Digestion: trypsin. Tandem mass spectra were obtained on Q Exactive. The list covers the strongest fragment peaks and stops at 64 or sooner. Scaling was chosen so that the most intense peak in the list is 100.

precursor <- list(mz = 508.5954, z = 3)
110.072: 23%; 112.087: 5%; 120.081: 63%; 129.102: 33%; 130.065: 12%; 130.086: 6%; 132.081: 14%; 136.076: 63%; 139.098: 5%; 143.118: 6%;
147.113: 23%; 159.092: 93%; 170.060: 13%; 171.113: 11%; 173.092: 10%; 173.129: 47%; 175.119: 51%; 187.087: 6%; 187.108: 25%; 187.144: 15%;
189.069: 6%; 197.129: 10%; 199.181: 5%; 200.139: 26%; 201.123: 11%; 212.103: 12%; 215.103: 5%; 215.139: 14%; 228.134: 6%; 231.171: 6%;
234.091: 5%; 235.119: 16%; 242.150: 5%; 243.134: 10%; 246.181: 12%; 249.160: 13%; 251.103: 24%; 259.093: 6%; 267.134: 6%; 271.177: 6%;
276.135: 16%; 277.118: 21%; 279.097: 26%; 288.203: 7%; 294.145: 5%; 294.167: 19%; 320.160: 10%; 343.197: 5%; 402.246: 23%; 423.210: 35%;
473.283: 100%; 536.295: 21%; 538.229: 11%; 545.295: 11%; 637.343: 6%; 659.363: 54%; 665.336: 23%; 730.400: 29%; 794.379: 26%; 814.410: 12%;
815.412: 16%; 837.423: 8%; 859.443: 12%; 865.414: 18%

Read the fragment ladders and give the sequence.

Precursor: m/z 508.5954; charge: 3+; neutral mass: 1522.764 Da.

y series (read from the C-terminus; start 19.018, water plus a proton):
y1 175.119: +156.101 = R
y2 288.203: +113.084 = L/I
y3 402.246: +114.043 = N
y4 473.283: +71.037 = A
y5 659.363: +186.080 = W
y6 730.400: +71.037 = A
y7 859.443: +129.043 = E
MH+ minus the last y ion: 664.33 = an unresolved gap

The b series is read from the N-terminus and starts from a proton (1.007):
b2 294.167: +293.160 = a gap that fits H + R (order open)
b3 423.210: +129.043 = E
b4 536.295: +113.085 = L/I
b5 665.336: +129.041 = E
b6 794.379: +129.043 = E
b7 865.414: +71.035 = A

So far the sequence reads [293.160]ELEEAWANLR, with masses in place of the unread parts. Read L as L or I.

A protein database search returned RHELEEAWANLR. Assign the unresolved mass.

RH accounts for the 293.160 gap (calc. 293.160).
The whole peptide comes to 1522.764 Da, against 1522.764 measured.

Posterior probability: 99%
Labelled peaks: y4 (473.283), W immonium (159.092), y5 (659.363), y1 (175.119), b3 (423.210), y6 (730.400), b6 (794.379), internal NL-CO (200.139), H immonium (110.072), b5 (665.336), y3 (402.246), b4 (536.295), b2 (294.167), b7 (865.414), internal EL-CO (215.139), y7 (859.443), internal EL (243.134), a7 (837.423), y2 (288.203), a5 (637.343), internal NL (228.134), y2-NH3 (271.177), internal EE (259.093), R-NH3 immonium (112.087)